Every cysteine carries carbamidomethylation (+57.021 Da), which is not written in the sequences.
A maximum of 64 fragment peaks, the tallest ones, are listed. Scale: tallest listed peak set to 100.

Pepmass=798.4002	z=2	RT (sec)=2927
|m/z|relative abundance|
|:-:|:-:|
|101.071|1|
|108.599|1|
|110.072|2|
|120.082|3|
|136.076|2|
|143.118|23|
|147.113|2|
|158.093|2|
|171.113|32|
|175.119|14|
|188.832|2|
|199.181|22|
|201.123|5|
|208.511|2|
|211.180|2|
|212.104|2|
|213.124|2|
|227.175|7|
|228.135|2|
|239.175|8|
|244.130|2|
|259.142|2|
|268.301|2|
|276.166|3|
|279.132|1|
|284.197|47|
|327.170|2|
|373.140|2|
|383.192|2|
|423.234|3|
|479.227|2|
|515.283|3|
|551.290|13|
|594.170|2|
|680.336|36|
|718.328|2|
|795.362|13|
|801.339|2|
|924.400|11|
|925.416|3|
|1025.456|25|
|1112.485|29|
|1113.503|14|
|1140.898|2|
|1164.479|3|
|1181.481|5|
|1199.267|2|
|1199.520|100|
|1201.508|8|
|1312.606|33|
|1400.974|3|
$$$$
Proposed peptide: GIIISSTEDEQFTR
Estimated probability: 50%
Other contenders: GIILSSTEDEQFTR (prob. 50%)
Leucine and isoleucine cannot be told apart here.
Annotation, taking the likeliest candidate:
101.071	Imm-Q
120.082	Imm-F
143.118	a2
158.093	y1-NH3
171.113	b2
175.119	y1
199.181	internal II-CO
201.123	internal IS
227.175	internal II
259.142	y2-NH3
276.166	y2
284.197	b3
423.234	y3
551.290	y4
680.336	y5
795.362	y6
924.400	y7
1025.456	y8
1112.485	y9
1199.520	y10
1312.606	y11

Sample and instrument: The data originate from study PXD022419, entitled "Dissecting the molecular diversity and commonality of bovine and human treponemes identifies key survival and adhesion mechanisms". The sample: material: cell pellet. The peptides come from proteins digested with trypsin. Measurements were performed with Q Exactive as the instrument.